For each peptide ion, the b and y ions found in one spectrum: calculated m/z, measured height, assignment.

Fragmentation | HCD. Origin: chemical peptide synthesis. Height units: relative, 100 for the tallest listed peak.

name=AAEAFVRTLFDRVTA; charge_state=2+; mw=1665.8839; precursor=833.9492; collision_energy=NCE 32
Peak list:
[143.081, 11] b(2)
[191.103, 11] y(2)
[272.124, 22] b(3)
[343.161, 11] b(4)
[446.272, 67] y(4)
[689.367, 44] b(12)^2
[698.391, 78] y(12)^2
[789.425, 11] b(14)^2
[798.431, 100] y(14)^2
[922.499, 11] y(8)
[1221.626, 44] b(11)
//

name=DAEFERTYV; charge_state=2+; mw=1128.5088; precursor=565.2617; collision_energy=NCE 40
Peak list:
[118.086, 21] y(1)
[187.071, 82] b(2)
[281.150, 10] y(2)
[316.114, 20] b(3)
[382.197, 2] y(3)
[463.182, 2] b(4)
[538.298, 30] y(4)
[667.341, 53] y(5)
[748.326, 13] b(6)
[814.409, 100] y(6)
[849.374, 9] b(7)
[943.452, 41] y(7)
[1012.437, 2] b(8)
//

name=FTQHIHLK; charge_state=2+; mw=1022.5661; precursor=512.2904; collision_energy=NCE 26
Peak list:
[147.113, 48] y(1)
[249.123, 33] b(2)
[260.197, 41] y(2)
[324.203, 5] y(5)^2
[377.182, 3] b(3)
[382.696, 17] b(6)^2
[388.232, 36] y(6)^2
[397.256, 46] y(3)
[438.756, 100] y(7)^2
[510.340, 40] y(4)
[514.241, 23] b(4)
[627.325, 30] b(5)
[647.399, 66] y(5)
[764.384, 49] b(6)
[775.457, 61] y(6)
[876.505, 14] y(7)
[877.468, 47] b(7)
//

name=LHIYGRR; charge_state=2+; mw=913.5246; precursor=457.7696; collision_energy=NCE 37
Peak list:
[175.119, 55] y(1)
[251.150, 100] b(2)
[332.698, 2] y(5)^2
[364.234, 13] b(3)
[388.242, 4] y(3)
[401.228, 35] y(6)^2
[551.305, 22] y(4)
[664.389, 24] y(5)
//